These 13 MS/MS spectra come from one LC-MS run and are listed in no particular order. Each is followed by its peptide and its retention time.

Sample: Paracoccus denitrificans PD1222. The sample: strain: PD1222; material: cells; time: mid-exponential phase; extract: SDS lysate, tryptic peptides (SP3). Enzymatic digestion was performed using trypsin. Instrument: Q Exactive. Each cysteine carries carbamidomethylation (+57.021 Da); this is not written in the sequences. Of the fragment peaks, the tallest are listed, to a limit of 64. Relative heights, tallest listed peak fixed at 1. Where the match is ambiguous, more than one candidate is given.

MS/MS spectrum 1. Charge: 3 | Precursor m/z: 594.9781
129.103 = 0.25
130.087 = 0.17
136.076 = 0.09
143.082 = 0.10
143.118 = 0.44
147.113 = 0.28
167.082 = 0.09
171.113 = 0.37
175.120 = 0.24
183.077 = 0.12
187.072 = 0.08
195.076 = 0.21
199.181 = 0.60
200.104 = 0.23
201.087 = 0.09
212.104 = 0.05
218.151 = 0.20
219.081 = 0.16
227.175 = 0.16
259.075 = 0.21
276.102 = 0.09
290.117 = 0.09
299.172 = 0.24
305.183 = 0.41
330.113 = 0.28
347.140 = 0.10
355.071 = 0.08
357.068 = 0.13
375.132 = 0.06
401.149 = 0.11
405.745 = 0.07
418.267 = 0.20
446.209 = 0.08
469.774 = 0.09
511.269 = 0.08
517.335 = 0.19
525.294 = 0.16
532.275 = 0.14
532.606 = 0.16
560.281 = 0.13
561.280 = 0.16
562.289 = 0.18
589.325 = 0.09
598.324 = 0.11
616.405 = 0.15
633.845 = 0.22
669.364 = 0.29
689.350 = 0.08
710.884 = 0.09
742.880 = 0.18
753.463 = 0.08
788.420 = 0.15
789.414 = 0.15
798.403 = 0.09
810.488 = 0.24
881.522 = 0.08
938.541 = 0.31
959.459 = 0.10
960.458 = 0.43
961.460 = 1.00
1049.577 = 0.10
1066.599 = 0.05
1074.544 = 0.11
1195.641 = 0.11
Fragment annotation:
mz,ion
147.113,y1
218.151,y2
305.183,y3
418.267,y4
517.335,y5
616.405,y6
753.463,y7
810.488,y8
405.745,y8(2+)
881.522,y9
938.541,y10
469.774,y10(2+)
1066.599,y11
1195.641,y12
598.324,y12(2+)
633.845,y13(2+)
669.364,y14(2+)
742.880,y15(2+)
171.113,b2
299.172,b3
446.209,b4
129.103,y1-H2O
130.087,y1-NH3
1049.577,y11-NH3
525.294,y11-NH3(2+)
589.325,y12-H2O(2+)
710.884,y15-CH4SO(2+)
798.403,y16-NH3(2+)
143.118,a2
143.082,internal AA
183.077,internal AE-H2O
200.104,internal AQ
201.087,internal AE
219.081,internal M(ox)A
276.102,internal QM(ox)
290.117,internal M(ox)AA
347.140,internal AQM(ox)
Sequences that fit:
#1 VAQM(ox)AAEQGAGHVVISAK	confident
RT: 35.9 min

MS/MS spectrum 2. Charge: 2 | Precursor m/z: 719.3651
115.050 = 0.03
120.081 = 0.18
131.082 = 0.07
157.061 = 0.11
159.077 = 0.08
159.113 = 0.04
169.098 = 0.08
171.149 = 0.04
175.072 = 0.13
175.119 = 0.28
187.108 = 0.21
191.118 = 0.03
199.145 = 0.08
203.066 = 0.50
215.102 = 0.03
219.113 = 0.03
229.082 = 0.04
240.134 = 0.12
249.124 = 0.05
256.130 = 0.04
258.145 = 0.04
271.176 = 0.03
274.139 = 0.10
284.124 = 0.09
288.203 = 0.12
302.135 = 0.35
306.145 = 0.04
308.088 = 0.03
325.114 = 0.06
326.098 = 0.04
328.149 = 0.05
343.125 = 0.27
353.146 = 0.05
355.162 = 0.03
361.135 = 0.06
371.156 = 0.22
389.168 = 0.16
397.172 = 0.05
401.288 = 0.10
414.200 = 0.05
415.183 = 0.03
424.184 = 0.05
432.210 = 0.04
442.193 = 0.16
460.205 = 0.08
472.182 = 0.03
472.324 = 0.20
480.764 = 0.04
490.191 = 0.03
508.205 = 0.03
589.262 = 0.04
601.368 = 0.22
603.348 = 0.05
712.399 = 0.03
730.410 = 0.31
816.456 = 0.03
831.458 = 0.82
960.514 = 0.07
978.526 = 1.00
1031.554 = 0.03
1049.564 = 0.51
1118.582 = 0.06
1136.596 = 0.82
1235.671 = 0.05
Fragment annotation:
mz,ion
175.119,y1
288.203,y2
401.288,y3
472.324,y4
601.368,y5
730.410,y6
831.458,y7
978.526,y8
1049.564,y9
1136.596,y10
1235.671,y11
203.066,b2
302.135,b3
389.168,b4
460.205,b5
271.176,y2-NH3
712.399,y6-H2O
960.514,y8-H2O
480.764,y8-H2O(2+)
1031.554,y9-H2O
1118.582,y10-H2O
284.124,b3-H2O
371.156,b4-H2O
442.193,b5-H2O
589.262,b6-H2O
175.072,a2
274.139,a3
432.210,a5
131.082,internal SA-CO
159.077,internal SA
159.113,internal VS-CO
169.098,internal VS-H2O
187.108,internal VS
191.118,internal AF-CO
215.102,internal DV
219.113,internal AF
240.134,internal VSA-H2O
249.124,internal FT
258.145,internal VSA
306.145,internal SAF
120.081,imm. F
Sequences that fit:
#1 SDVSAFTEEALLR	confident
RT: 80.8 min

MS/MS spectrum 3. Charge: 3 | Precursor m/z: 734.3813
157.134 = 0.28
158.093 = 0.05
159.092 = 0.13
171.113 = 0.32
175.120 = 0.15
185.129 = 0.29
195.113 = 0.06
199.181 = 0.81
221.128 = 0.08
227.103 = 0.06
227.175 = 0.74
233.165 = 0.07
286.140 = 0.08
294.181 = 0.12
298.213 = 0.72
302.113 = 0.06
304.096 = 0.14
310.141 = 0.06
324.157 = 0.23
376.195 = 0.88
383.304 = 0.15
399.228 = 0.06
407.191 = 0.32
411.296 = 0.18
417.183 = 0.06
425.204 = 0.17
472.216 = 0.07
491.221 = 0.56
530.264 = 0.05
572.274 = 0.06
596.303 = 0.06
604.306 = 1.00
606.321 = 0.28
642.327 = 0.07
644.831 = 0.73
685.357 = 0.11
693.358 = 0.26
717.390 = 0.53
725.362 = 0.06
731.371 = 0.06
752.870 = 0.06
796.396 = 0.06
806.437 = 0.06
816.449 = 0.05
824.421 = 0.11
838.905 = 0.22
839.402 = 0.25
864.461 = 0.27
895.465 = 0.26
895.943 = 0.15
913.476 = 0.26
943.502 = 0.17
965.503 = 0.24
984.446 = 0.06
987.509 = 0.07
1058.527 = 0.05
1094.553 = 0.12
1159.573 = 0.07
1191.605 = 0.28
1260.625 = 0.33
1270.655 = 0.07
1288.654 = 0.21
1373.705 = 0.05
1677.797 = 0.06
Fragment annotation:
mz,ion
175.120,y1
376.195,y4
491.221,y5
604.306,y6
717.390,y7
864.461,y8
965.503,y9
1094.553,y10
1191.605,y11
596.303,y11(2+)
1288.654,y12
644.831,y12(2+)
171.113,b2
399.228,b4
642.327,b6
913.476,b9
158.093,y1-NH3
1270.655,y12-H2O
824.421,b8-H2O
895.465,b9-H2O
157.134,internal AI-CO
185.129,internal AI
195.113,internal PP
199.181,internal II-CO
227.103,internal PE
227.175,internal II
286.140,internal IDG
302.113,internal DW
324.157,internal PPE
425.204,internal PPET
472.216,internal IDWG
572.274,internal PPETF
685.357,internal PPETFI
159.092,imm. W
Sequences that fit:
#1 VAIDWGVTAPPETFIIDGSGR	confident
RT: 111.9 min

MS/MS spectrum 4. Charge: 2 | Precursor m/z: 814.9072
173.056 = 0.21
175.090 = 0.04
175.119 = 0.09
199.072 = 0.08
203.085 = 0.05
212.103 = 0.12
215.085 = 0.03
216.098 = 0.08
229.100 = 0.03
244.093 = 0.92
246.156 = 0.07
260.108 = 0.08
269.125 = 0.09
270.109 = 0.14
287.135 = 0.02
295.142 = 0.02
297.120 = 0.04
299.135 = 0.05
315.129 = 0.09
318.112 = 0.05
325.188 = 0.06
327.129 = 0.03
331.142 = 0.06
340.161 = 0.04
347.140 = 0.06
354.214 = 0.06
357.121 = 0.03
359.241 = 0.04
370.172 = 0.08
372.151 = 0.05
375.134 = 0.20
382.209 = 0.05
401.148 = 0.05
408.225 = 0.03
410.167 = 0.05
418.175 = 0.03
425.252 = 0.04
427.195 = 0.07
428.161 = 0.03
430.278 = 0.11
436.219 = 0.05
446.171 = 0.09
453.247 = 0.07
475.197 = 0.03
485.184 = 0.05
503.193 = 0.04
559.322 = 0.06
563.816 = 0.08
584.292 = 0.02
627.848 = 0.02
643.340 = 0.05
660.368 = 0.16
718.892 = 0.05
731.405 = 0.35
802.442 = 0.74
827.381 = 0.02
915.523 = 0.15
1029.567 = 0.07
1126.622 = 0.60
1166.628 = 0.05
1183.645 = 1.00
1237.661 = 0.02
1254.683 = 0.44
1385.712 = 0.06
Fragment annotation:
mz,ion
175.119,y1
246.156,y2
359.241,y3
430.278,y4
559.322,y5
660.368,y6
731.405,y7
802.442,y8
915.523,y9
1029.567,y10
1126.622,y11
563.816,y11(2+)
1183.645,y12
1254.683,y13
627.848,y13(2+)
1385.712,y14
173.056,b2
244.093,b3
375.134,b4
446.171,b5
503.193,b6
827.381,b9
643.340,y6-NH3
1166.628,y12-NH3
1237.661,y13-NH3
357.121,b4-H2O
428.161,b5-H2O
485.184,b6-H2O
216.098,a3
347.140,a4
418.175,a5
475.197,a6
175.090,internal AM-CO
203.085,internal AM
212.103,internal PN
260.108,internal GAM
269.125,internal GPN
325.188,internal PNI
331.142,internal GAMA
340.161,internal AGPN
382.209,internal GPNI
Sequences that fit:
#1 DGAMAGPNIAATEALAR	confident
RT: 67.5 min

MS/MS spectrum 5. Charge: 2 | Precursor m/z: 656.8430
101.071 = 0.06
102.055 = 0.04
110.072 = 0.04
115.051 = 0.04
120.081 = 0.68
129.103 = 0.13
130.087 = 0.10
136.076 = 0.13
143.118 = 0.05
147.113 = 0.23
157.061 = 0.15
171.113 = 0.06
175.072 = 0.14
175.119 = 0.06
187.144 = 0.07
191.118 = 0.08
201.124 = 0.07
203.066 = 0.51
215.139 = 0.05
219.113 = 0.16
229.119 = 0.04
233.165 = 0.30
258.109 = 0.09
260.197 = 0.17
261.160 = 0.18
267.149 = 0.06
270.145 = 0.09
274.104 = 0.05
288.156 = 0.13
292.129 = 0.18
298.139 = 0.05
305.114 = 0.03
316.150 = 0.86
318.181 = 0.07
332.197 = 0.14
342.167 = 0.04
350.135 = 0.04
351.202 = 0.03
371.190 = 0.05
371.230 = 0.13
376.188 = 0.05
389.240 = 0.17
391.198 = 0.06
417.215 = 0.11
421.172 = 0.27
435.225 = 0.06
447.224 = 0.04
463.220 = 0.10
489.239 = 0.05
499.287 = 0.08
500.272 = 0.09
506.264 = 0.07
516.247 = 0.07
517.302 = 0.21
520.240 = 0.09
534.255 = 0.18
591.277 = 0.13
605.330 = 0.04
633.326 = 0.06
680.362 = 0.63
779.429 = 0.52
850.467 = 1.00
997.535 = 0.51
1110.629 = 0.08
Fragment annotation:
mz,ion
147.113,y1
260.197,y2
389.240,y3
517.302,y4
680.362,y5
779.429,y6
850.467,y7
997.535,y8
1110.629,y9
203.066,b2
316.150,b3
463.220,b4
534.255,b5
633.326,b6
129.103,y1-H2O
130.087,y1-NH3
371.230,y3-H2O
499.287,y4-H2O
500.272,y4-NH3
298.139,b3-H2O
516.247,b5-H2O
175.072,a2
288.156,a3
435.225,a4
506.264,a5
605.330,a6
143.118,internal AV-CO
171.113,internal AV
191.118,internal FA-CO
201.124,internal DL-CO
219.113,internal FA
229.119,internal DL
233.165,internal LF-CO
258.109,internal QE
261.160,internal LF
292.129,internal YQ
318.181,internal FAV
332.197,internal LFA
371.190,internal QEL
376.188,internal DLF
391.198,internal VYQ
421.172,internal YQE
447.224,internal DLFA
520.240,internal VYQE
101.071,imm. Q
102.055,imm. E
120.081,imm. F
136.076,imm. Y
Sequences that fit:
#1 SDLFAVYQELK	confident
RT: 91.2 min

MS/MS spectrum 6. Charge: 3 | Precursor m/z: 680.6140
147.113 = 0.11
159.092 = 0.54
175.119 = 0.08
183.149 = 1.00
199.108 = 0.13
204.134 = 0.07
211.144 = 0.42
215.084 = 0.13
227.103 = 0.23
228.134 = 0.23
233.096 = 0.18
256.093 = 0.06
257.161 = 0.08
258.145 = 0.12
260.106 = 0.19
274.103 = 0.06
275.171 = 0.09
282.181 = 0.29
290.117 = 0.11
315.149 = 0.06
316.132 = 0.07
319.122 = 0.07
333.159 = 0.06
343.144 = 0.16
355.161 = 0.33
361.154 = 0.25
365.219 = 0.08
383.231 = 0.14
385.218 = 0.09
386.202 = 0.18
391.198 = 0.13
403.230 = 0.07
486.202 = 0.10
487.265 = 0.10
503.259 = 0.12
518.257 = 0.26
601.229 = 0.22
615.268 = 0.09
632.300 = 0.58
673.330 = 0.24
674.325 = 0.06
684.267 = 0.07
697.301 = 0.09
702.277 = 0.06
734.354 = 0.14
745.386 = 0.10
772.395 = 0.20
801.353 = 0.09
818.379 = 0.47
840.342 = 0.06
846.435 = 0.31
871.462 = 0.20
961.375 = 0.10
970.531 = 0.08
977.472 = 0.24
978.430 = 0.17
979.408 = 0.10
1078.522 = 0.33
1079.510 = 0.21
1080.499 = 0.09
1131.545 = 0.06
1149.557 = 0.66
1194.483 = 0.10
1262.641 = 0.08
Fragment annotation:
mz,ion
147.113,y1
275.171,y2
403.230,y3
518.257,y4
632.300,y5
818.379,y6
1194.483,y9
840.342,y13(2+)
260.106,b3
361.154,b4
961.375,b9
257.161,y2-H2O
258.145,y2-NH3
385.218,y3-H2O
386.202,y3-NH3
615.268,y5-NH3
801.353,y6-NH3
343.144,b4-H2O
697.301,b7-H2O
333.159,a4
290.117,internal GMT
355.161,internal PEQ
486.202,internal PEQM
601.229,internal PEQMD
702.277,internal PEQMDT
159.092,imm. W
Sequences that fit:
#1 AGMTPEQMDTCWNDQQK	confident
RT: 51.4 min

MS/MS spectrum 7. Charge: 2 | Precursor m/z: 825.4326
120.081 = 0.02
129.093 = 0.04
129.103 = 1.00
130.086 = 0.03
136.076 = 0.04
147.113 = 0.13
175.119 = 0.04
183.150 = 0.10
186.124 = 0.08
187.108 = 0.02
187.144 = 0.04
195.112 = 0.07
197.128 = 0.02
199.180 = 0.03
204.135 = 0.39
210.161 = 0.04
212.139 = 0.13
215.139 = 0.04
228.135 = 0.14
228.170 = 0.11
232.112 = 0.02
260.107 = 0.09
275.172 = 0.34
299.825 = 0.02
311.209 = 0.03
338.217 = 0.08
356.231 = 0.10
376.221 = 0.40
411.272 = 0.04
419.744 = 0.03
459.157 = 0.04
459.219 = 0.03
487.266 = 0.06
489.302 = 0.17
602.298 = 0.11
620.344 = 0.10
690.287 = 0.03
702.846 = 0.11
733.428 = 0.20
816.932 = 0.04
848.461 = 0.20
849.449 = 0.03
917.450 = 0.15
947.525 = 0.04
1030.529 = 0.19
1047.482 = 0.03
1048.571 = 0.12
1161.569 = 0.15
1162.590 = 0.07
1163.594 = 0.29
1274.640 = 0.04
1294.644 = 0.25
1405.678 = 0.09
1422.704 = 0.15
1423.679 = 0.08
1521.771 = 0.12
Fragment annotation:
mz,ion
147.113,y1
204.135,y2
275.172,y3
376.221,y4
489.302,y5
620.344,y6
733.428,y7
848.461,y8
947.525,y9
1048.571,y10
1163.594,y11
1294.644,y12
1422.704,y13
1521.771,y14
228.170,b2
356.231,b3
487.266,b4
602.298,b5
917.450,b8
459.219,b8(2+)
1030.529,b9
1161.569,b10
1274.640,b11
129.103,y1-H2O
130.086,y1-NH3
186.124,y2-H2O
187.108,y2-NH3
1405.678,y13-NH3
702.846,y13-H2O(2+)
210.161,b2-H2O
338.217,b3-H2O
816.932,prec-NH3(2+)
187.144,internal LT-CO
197.128,internal LT-H2O
215.139,internal LT
228.135,internal VQ
232.112,internal QM-CO
260.107,internal QM
Sequences that fit:
#1 KVQMDTVDLMLTAGK	confident
RT: 73.2 min

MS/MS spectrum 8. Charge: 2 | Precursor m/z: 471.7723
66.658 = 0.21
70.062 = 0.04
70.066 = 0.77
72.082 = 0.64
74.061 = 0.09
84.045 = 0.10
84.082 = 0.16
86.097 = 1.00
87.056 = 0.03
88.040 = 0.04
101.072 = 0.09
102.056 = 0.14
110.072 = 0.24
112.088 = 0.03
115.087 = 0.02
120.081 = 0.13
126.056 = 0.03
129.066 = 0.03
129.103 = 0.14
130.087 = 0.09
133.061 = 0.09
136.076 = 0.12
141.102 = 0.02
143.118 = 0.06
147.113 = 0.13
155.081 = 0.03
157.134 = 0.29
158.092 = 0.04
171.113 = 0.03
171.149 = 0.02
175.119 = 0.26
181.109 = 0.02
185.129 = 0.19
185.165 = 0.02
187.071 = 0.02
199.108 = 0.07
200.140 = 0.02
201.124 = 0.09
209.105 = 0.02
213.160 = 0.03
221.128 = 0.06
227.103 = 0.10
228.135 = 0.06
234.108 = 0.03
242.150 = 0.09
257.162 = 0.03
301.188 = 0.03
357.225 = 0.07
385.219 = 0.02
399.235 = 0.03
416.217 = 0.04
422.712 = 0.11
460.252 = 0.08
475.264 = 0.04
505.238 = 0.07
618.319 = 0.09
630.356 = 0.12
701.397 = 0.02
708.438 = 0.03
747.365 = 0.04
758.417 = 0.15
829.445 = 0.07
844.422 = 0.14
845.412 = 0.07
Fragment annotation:
mz,ion
175.119,y1
460.252,y4
630.356,y6
701.397,y7
758.417,y8
185.129,b2
242.150,b3
158.092,y1-NH3
157.134,a2
101.072,internal AG-CO
129.066,internal AG
143.118,internal GI-CO
171.113,internal GI
72.082,imm. V
84.045,imm. E-H2O
86.097,imm. L/I
102.056,imm. E
112.088,imm. R-NH3
Sequences that fit:
#1 LAGAGIEVGR	confident
RT: 33.0 min

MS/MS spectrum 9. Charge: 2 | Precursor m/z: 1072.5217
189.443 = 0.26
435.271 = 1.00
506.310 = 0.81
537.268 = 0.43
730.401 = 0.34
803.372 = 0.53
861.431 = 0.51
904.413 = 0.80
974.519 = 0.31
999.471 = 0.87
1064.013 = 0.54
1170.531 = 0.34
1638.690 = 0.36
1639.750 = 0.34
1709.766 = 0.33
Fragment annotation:
mz,ion
537.268,y4
803.372,y6
904.413,y7
1170.531,y9
1709.766,y14
435.271,b4
506.310,b5
730.401,b7
861.431,b8
974.519,b9
999.471,b17(2+)
1064.013,prec-NH3(2+)
Sequences that fit:
#1 ALLHASHMLHETHENFEK	confident
RT: 29.8 min

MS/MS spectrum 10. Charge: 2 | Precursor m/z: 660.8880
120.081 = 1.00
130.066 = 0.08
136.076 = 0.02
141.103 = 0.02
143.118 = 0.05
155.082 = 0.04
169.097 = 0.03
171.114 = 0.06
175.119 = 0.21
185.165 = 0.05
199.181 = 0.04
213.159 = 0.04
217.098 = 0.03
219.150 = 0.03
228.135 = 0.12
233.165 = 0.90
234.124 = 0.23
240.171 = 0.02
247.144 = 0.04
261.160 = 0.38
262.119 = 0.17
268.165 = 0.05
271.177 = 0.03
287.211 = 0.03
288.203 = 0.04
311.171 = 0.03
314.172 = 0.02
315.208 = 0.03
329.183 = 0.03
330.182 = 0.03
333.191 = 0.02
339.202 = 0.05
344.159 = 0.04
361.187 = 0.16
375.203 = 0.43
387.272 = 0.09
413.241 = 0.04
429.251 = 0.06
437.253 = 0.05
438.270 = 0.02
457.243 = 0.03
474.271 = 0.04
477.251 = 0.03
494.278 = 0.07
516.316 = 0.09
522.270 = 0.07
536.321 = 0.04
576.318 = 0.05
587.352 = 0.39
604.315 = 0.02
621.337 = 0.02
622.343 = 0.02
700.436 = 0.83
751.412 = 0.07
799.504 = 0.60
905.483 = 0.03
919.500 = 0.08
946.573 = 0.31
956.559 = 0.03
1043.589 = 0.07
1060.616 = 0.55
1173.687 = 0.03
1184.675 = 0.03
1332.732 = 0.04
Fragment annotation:
mz,ion
175.119,y1
288.203,y2
387.272,y3
516.316,y4
587.352,y5
700.436,y6
799.504,y7
946.573,y8
1060.616,y9
261.160,b2
375.203,b3
522.270,b4
621.337,b5
271.177,y2-NH3
1043.589,y9-NH3
604.315,b5-NH3
233.165,a2
494.278,a4
185.165,internal VI-CO
213.159,internal VI
219.150,internal FV-CO
228.135,internal LN
234.124,internal NF-CO
247.144,internal FV
262.119,internal NF
314.172,internal IAE
361.187,internal NFV
413.241,internal VIAE
474.271,internal LNFV
120.081,imm. F
Sequences that fit:
#1 FLNFVIAEVIR	confident
RT: 123.4 min

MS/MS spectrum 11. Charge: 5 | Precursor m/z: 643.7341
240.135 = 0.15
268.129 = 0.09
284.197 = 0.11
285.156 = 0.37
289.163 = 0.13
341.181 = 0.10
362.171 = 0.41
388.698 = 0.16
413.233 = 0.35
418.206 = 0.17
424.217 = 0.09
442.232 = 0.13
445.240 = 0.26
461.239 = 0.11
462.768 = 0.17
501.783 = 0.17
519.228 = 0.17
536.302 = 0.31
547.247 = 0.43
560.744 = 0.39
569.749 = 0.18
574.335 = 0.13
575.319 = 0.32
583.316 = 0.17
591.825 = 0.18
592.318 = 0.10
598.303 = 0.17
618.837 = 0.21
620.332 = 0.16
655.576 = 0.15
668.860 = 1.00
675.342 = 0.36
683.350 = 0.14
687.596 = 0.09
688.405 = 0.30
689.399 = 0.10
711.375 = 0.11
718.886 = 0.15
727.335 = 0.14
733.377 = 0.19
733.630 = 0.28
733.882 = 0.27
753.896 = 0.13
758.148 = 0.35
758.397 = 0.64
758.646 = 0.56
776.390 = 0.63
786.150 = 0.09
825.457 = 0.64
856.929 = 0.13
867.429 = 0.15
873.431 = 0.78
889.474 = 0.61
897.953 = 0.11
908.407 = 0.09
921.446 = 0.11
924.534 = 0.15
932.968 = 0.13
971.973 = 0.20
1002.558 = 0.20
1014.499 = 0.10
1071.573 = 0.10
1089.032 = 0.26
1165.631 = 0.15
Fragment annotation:
mz,ion
289.163,y3
418.206,y4
547.247,y5
675.342,y6
776.390,y7
388.698,y7(2+)
889.474,y8
445.240,y8(2+)
1002.558,y9
501.783,y9(2+)
1165.631,y10
583.316,y10(2+)
618.837,y11(2+)
683.350,y12(2+)
856.929,y15(2+)
921.446,y16(2+)
971.973,y17(2+)
1089.032,y19(2+)
873.431,y24(3+)
285.156,b3
268.129,b3-NH3
284.197,internal VLA
341.181,internal PGSV
442.232,internal PGSVT
Sequences that fit:
#1 GQVLAKPGSVTPHTEFEAEAYILTKEEGGR	confident
Apparently also in the isolation window: DVFVHISALER, charge 2, m/z 643.35; its peaks: b3 362.171, b4 461.239, y5 575.319, b5 598.303, y7 825.457
RT: 72.5 min

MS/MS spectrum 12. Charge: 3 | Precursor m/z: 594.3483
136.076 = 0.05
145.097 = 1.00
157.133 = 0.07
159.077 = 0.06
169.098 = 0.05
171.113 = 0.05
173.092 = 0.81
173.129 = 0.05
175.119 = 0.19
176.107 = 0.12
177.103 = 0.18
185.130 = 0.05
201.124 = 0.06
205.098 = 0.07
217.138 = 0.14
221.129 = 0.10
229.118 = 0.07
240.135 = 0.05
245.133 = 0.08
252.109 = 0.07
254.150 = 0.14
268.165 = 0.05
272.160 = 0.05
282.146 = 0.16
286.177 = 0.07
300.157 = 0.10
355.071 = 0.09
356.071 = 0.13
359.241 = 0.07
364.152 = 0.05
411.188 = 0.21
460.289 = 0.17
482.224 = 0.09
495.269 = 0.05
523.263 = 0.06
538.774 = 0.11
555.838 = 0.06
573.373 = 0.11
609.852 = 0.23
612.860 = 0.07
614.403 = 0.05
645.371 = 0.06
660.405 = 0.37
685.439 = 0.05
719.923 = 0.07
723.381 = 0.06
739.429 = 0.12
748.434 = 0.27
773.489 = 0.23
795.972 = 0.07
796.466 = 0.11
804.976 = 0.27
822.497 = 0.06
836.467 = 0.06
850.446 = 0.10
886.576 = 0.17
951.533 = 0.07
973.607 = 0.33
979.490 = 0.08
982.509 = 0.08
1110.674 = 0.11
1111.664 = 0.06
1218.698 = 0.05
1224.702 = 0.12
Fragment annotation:
mz,ion
175.119,y1
359.241,y3
460.289,y4
573.373,y5
660.405,y6
773.489,y7
886.576,y8
973.607,y9
1110.674,y10
555.838,y10(2+)
1224.702,y11
612.860,y11(2+)
719.923,y13(2+)
748.434,y14(2+)
804.976,y15(2+)
173.092,b2
286.177,b3
739.429,y14-H2O(2+)
795.972,y15-H2O(2+)
796.466,y15-NH3(2+)
268.165,b3-H2O
145.097,a2
157.133,internal AL-CO
159.077,internal GT
171.113,internal LG
173.129,internal SL-CO
185.130,internal AL
201.124,internal SL
252.109,internal NH
254.150,internal LGT-H2O
272.160,internal LGT
Sequences that fit:
#1 TALGTINHSLLSLTALR	confident
Apparently also in the isolation window: FTDMAPAVEHALALAAR, charge 3, m/z 595.31; its peaks: b3 364.152, y6 614.403, y7 685.439, y8 822.497, y9 951.533, y12 1218.698
RT: 99.3 min

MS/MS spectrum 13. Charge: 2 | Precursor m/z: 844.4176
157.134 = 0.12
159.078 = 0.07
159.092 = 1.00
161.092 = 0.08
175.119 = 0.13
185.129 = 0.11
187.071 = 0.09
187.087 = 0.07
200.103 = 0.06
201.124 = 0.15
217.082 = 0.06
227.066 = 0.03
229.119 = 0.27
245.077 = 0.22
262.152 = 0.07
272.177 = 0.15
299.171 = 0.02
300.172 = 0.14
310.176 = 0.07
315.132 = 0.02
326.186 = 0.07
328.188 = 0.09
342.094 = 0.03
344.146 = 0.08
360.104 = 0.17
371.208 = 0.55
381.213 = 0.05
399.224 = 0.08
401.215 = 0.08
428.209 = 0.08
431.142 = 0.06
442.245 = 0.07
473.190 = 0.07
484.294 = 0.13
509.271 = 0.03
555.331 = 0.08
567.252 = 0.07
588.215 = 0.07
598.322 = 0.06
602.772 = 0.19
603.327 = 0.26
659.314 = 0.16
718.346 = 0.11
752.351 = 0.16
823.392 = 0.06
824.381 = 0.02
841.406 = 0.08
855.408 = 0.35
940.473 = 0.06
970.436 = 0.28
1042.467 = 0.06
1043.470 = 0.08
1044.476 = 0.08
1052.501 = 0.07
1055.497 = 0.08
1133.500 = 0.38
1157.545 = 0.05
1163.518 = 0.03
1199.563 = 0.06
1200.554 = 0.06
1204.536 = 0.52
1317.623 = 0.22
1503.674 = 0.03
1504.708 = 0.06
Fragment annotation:
mz,ion
175.119,y1
262.152,y2
603.327,y6
718.346,y7
855.408,y8
428.209,y8(2+)
970.436,y9
1133.500,y10
567.252,y10(2+)
1204.536,y11
602.772,y11(2+)
1317.623,y12
659.314,y12(2+)
752.351,y13(2+)
185.129,b2
371.208,b3
484.294,b4
555.331,b5
157.134,a2
272.177,internal LW-CO
300.172,internal LW
159.092,imm. W
Sequences that fit:
#1 ALWLAYDHDGNAVSR	fairly confident
Apparently also in the isolation window: EVVAQANEVDLDEDAA, charge 2, m/z 844.39; its peaks: y2 161.092, b2 229.119, b3 328.188, b4 399.224, b6 598.322, b8 841.406, b9 940.473, b10 1055.497
RT: 58.8 min